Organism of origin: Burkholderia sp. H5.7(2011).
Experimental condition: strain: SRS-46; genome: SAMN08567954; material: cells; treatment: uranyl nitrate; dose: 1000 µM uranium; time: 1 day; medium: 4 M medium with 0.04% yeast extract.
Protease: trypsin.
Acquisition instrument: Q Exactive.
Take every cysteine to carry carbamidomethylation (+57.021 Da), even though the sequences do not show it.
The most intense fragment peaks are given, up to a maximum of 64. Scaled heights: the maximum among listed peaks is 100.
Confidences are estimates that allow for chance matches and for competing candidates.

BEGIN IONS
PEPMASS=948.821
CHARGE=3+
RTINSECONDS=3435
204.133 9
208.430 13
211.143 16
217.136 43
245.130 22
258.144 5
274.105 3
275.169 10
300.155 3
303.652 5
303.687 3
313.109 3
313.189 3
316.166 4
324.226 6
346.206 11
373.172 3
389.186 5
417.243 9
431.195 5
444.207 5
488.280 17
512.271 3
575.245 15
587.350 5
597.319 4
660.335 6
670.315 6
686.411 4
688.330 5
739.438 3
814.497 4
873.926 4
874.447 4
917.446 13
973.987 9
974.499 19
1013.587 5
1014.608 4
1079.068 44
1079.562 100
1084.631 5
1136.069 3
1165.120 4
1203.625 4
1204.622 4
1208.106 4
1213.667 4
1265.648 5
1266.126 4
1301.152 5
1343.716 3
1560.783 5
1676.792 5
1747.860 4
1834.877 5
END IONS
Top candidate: MLADSGLPIISADSMEEAAQKVVAAAAGK
Posterior probability: 0.99
Elemental formula: C121H206N32O42S2
Share of listed intensity explained: 75%
Cleavages seen: 19 of 28
Neutral mass: 2843.441 Da
Peak labels: 204.133: y2; 275.169: y3; 346.206: y4; 417.243: y5; 488.280: y6; 587.350: y7; 686.411: y8; 814.497: y9; 1084.631: y12; 1213.667: y13; 1560.783: y16; 873.926: y18++; 917.446: y19++; 973.987: y20++; 1079.068: y22++; 245.130: b2; 316.166: b3; 431.195: b4; 575.245: b6; 688.330: b7; 258.144: y3-NH3; 670.315: b7-H2O; 217.136: a2; 660.335: a7; 211.143: int. LP; 300.155: int. LAD; 324.226: int. LPI; 373.172: int. DSGL; 597.319: int. PIISAD; 1079.562: y22++ 13C